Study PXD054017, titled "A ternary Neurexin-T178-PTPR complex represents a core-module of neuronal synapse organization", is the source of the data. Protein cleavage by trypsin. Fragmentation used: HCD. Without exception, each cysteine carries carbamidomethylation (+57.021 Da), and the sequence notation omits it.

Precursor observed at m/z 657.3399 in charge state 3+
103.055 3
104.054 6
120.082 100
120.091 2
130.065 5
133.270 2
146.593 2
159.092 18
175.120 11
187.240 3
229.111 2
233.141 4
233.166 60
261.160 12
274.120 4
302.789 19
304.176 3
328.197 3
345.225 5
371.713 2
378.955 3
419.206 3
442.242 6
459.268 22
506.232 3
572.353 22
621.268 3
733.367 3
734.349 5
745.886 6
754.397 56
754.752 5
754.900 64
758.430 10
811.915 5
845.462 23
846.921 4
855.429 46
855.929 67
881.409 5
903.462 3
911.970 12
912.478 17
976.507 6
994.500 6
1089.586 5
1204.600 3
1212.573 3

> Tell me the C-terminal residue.
R = arginine.

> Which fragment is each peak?
- y(1)+, 175.120
- y(3)+, 345.225
- y(4)+, 459.268
- y(5)+, 572.353
- y(6)+, 758.430
- y(7)+, 845.462
- y(8)+, 976.507
- y(9)+, 1089.586
- y(10)+, 1204.600
- y(12)++, 754.397
- y(13)++, 811.915
- y(14)++, 855.429
- y(15)++, 911.970
- b(2)+, 261.160
- b(7)+, 881.409
- b(8)+, 994.500
- b(10)+, 1212.573
- y(3)-NH3+, 328.197
- y(4)-NH3+, 442.242
- y(12)-NH3++, 745.886
- y(14)-NH3++, 846.921
- y(15)-NH3++, 903.462
- a(2)+, 233.166
- internal-SW, 274.120
- internal-FR, 304.176
- internal-DFR, 419.206
- immonium M, 104.054
- immonium F, 120.082
- immonium W, 159.092
- y(12)++ isotope, 754.900
- y(14)++ isotope, 855.929
- y(15)++ isotope, 912.478

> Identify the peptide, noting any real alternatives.
* FLSDFRDLMSWINGIR [99%]

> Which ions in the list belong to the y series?
y1, y3, y4, y5, y6, y7, y8, y9, y10, y12, y13, y14 and y15.